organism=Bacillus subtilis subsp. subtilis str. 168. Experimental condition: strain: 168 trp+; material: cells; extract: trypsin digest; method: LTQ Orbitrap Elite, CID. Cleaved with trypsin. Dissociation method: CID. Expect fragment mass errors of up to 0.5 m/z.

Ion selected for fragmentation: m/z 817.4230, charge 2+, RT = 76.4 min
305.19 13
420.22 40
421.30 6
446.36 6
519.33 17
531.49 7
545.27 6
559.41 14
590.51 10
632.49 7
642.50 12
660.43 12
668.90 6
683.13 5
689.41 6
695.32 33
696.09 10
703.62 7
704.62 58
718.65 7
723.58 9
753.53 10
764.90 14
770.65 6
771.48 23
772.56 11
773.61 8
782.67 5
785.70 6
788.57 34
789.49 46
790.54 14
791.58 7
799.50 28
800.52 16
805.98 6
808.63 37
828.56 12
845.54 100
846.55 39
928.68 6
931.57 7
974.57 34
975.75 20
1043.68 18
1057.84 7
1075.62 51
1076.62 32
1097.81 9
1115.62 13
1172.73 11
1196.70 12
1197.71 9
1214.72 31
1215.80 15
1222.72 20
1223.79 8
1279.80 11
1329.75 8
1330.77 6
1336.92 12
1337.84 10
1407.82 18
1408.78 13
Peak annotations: 305.19: y3+, 420.22: y4+, 519.33: y5+, 590.51: y6+, 788.57: y8+, 845.54: y9+, 974.57: y10+, 1075.62: y11+, 1222.72: y12+, 1279.80: y13+, 668.90: y14++, 1407.82: y15+, 704.62: y15++, 559.41: b6+, 660.43: b7+, 789.49: b8+, 1115.62: b12+, 1214.72: b13+, 1329.75: b14+, 642.50: b7-H2O+, 1196.70: b13-H2O+, 531.49: a6+, 632.49: a7+, 771.48: b8-H2O+ or y8-NH3+, 828.56: b9-H2O+ or y9-NH3+, 808.63: p-H2O++, 421.30: y4+ iso1, 790.54: b8+ iso1, 975.75: y10+ iso1, 1076.62: y11+ iso1, 1197.71: b13-H2O+ iso1, 1215.80: b13+ iso1, 1223.79: y12+ iso1, 1330.77: b14+ iso1, 1408.78: y15+ iso1
Candidate: LIAGGFTEGPTAVN(deam)SAK (confidence 0.98)
Elemental formula: C72H116N18O25; Calculated monoisotopic mass: 1632.8359 Da; Intensity explained: 70%; Protein match: Ferredoxin--NADP reductase 1 (ycgT, O31475); Location: 297-313; Species: Bacillus subtilis; Order not fixed by the main ion series: P10-T11, S15-K17